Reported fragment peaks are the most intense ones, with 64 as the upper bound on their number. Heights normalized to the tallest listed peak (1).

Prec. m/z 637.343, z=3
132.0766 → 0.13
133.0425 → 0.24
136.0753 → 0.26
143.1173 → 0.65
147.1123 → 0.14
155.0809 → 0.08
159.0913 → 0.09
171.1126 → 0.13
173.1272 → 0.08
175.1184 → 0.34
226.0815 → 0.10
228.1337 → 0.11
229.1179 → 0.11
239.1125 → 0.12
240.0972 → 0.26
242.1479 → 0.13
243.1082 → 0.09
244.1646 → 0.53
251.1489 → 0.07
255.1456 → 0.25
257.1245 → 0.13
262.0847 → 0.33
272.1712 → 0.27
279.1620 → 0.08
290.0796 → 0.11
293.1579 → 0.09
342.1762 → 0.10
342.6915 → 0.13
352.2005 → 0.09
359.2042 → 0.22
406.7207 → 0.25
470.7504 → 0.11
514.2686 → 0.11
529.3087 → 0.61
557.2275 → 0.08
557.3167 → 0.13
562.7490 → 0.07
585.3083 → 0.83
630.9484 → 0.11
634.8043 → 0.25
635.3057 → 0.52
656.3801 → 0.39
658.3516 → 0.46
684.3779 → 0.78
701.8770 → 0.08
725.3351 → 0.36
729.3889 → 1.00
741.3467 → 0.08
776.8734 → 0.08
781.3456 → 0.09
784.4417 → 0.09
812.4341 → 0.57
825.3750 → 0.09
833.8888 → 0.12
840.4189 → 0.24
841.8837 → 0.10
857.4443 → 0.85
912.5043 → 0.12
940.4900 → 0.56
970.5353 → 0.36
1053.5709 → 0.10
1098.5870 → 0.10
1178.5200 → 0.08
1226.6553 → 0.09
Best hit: TRGQAAVQQLQAEGLSPR (0.99)
Formula: C79H136N28O27
Explained intensity: 67%
Bond coverage: 12 of 17
Taxon: Homo sapiens
Precursor neutral mass: 1909.007 Da
Labelled peaks: 143.1173 is int. AV-CO | 171.1126 is int. AV | 175.1184 is y1 | 228.1337 is y4-NH3++ | 242.1479 is int. QL | 255.1456 is y2-NH3 | 257.1245 is int. QQ | 272.1712 is y2 | 293.1579 is b6++ | 342.1762 is y3-NH3 | 342.6915 is b7++ | 359.2042 is y3 | 406.7207 is b8++ | 470.7504 is b9++ | 514.2686 is b5 | 529.3087 is y5 | 557.3167 is a6 | 585.3083 is b6 | 656.3801 is a7 | 658.3516 is y6 | 684.3779 is b7 | 729.3889 is y7 | 784.4417 is a8 | 812.4341 is b8 | 840.4189 is y8-NH3 | 857.4443 is y8 | 912.5043 is a9 | 940.4900 is b9 | 970.5353 is y9 | 1053.5709 is b10 | 1098.5870 is y10 | 1226.6553 is y11

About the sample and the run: This sample is of Homo sapiens origin. Sample conditions: clinical group: rheumatoid arthritis; material: CD14+ monocytes; treatment: tocilizumab; time: 4 months; method: LC-MS/MS Q Exactive. Peptide fragmentation: HCD.